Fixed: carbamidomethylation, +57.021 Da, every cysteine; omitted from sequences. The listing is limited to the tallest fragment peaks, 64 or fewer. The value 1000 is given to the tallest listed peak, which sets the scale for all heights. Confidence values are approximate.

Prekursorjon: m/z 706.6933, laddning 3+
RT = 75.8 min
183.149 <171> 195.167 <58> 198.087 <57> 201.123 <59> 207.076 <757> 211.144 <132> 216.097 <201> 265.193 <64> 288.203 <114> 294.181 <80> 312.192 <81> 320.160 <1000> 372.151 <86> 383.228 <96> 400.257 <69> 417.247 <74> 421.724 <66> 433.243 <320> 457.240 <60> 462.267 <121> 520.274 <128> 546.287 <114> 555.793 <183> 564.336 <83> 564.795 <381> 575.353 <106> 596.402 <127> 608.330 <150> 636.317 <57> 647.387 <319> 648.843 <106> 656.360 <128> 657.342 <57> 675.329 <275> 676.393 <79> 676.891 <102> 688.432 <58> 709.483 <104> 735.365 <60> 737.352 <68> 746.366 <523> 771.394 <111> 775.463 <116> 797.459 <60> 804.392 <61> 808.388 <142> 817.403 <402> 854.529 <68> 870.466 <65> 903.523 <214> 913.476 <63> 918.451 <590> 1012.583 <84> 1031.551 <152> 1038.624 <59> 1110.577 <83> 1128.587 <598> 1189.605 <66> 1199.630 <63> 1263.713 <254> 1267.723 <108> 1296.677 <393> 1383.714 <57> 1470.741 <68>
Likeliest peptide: (carb)-YLLSQSSPAPLTAAEEELR
Match confidence: confident
Calculated mass: 2117.0641 Da; Mass error: -2.8 ppm; Intensity explained: 67%; Backbone bonds with an ion: 16 of 18; Source protein: Twinfilin-1 (TWF1, Q12792); Organism: Homo sapiens; Measured neutral mass: 2117.058 Da; Order taken from the database: P10-L11, L18-R19
Ions assigned: 288.20 = y2; 417.25 = y3; 546.29 = y4; 675.33 = y5; 746.37 = y6; 817.40 = y7; 918.45 = y8; 1128.59 = y10; 564.80 = y10^2; 1199.63 = y11; 1296.68 = y12; 648.84 = y12^2; 1383.71 = y13; 1470.74 = y14; 207.08 = b1; 320.16 = b2; 433.24 = b3; 520.27 = b4; 735.37 = b6; 1110.58 = y10-H2O; 555.79 = y10-H2O^2; 804.39 = b7-H2O; 183.15 = int. PL-CO; 198.09 = int. SQ-H2O; 201.12 = int. LS; 211.14 = int. PL; 216.10 = int. SQ; 294.18 = int. PLT-H2O; 312.19 = int. PLT; 383.23 = int. APLT

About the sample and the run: The sample is from Homo sapiens. Sample details: strain: BT-474; material: cultured breast cancer cells; extract: full proteome, hydrophilic strong anion exchange fractionation; fraction: 15. Cleaved with trypsin. These are HCD spectra.